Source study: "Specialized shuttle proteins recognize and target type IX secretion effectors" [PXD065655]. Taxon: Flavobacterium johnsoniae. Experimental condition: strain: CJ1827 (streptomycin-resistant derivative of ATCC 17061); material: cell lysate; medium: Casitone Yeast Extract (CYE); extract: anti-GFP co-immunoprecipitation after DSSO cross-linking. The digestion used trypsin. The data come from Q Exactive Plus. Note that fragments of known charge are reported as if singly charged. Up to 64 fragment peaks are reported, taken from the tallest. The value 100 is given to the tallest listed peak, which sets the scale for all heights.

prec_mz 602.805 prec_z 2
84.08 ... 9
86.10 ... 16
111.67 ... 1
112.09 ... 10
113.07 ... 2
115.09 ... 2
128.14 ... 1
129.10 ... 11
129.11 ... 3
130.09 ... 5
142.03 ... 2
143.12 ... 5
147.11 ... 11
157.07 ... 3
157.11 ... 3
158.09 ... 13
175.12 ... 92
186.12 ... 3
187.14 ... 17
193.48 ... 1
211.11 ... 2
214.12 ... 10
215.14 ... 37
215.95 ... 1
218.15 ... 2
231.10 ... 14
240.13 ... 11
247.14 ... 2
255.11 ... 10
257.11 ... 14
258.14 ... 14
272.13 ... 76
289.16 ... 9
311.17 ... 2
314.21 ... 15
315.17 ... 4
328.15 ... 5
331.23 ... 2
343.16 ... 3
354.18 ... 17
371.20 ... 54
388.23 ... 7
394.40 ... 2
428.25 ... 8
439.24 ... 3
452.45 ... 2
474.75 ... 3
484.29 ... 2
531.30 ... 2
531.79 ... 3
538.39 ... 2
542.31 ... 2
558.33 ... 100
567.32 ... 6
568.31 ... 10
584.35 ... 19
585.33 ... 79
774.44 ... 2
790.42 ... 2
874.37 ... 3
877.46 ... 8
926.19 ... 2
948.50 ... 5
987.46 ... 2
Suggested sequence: (+27.99)-DLASTKDDLAK
How sure: unlikely
Fragment assignments: y1 (147.11), y2 (218.15), y3 (331.23), y7 (790.42), y8 (877.46), y8++ (439.24), y9 (948.50), y9++ (474.75), y10++ (531.30), b2 (257.11), b3 (328.15), b8 (874.37), b9 (987.46), y1-H2O (129.10), y1-NH3 (130.09), y3-NH3 (314.21), y4-H2O (428.25), imm. K-NH3 (84.08), imm. L/I (86.10)